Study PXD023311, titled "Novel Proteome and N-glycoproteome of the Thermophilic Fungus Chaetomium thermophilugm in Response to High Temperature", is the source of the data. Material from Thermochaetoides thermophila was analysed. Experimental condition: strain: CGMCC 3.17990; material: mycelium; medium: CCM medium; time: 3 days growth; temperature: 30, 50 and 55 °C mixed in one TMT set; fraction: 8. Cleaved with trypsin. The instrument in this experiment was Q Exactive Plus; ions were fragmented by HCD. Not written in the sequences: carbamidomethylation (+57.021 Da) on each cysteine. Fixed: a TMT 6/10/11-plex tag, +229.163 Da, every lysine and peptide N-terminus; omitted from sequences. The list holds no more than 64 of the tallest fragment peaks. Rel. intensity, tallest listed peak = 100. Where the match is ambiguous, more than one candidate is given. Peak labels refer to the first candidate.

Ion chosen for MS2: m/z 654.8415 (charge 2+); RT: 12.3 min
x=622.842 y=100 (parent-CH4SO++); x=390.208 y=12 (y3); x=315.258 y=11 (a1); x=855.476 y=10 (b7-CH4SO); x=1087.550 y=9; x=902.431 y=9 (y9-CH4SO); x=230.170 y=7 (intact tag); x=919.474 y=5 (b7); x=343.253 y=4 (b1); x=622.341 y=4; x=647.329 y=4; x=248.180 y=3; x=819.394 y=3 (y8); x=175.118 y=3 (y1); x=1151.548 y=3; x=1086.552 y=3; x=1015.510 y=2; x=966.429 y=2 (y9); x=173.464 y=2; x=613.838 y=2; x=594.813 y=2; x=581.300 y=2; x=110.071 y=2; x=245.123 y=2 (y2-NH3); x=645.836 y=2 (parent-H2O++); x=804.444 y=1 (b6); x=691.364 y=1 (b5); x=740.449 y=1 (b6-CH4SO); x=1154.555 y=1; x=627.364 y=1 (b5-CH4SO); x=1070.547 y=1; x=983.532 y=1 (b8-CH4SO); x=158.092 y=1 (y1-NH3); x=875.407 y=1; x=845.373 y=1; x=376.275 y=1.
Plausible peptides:
1. IM(+15.99)GGSLDQSR	very strong
Molecular formula: C50[13C]4H94N15[15N]O19S; Theoretical neutral mass: 1307.6706 Da; Bonds covered: 6 of 9; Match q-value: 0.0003; Protein's organism: Chaetomium thermophilum